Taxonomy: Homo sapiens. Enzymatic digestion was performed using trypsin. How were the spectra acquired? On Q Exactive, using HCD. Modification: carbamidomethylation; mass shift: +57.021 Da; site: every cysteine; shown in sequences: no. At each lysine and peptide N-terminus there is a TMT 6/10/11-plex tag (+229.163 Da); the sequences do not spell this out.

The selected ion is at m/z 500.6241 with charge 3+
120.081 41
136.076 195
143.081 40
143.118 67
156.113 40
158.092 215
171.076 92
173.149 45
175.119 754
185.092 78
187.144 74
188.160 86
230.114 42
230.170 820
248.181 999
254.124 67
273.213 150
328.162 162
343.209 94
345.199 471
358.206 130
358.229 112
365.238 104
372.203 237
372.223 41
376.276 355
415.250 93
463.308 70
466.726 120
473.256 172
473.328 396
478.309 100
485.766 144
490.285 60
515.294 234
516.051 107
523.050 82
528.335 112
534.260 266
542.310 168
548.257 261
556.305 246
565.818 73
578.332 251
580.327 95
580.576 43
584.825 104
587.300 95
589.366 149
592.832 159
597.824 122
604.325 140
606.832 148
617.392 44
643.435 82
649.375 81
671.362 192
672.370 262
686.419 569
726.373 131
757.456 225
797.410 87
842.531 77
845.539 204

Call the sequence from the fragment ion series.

Precursor: m/z 500.6241; charge: 3+; neutral mass: 1498.850 Da.

In the y series, reading runs from the C-terminus and begins at water plus a proton (19.018):
y1 175.119: +156.101 = R
y? 589.366: +414.247 = a stretch that the mass alone does not identify
y? 686.419: +97.053 = P
y? 757.456: +71.037 = A
From the final y ion to the whole peptide (MH+): 742.40 = a stretch that the mass alone does not identify

Series: b; read from: N-terminus; start: a proton (1.007):
b1 345.199: +344.192 = D with the terminal +229.16
b2 473.256: +128.057 = Q
b3 587.300: +114.044 = N

Given the precursor mass, the b ion at 587.300 and the y ion at 757.456 break bonds that are 156.11 apart: R

These singly charged ions give only part of the sequence: DQNRAP[gap 414.247]R.

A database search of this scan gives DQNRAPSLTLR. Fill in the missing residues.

The gap of 414.247 is SLTL, calculated 414.248.
Calculated mass 1498.842 Da; observed 1498.850 Da.

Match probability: 90%
Assignments: 230.170 -> tag ion, 175.119 -> y1, 686.419 -> y6, 345.199 -> b1, 578.332 -> y10^2, 556.305 -> b8^2, 372.203 -> b4^2, 757.456 -> y7, 158.092 -> y1-NH3, 473.256 -> b2, 589.366 -> y5, 606.832 -> b9^2, 726.373 -> b4-NH3, 597.824 -> b9-H2O^2, 587.300 -> b3, 797.410 -> b5-NH3, 372.223 -> y3-NH3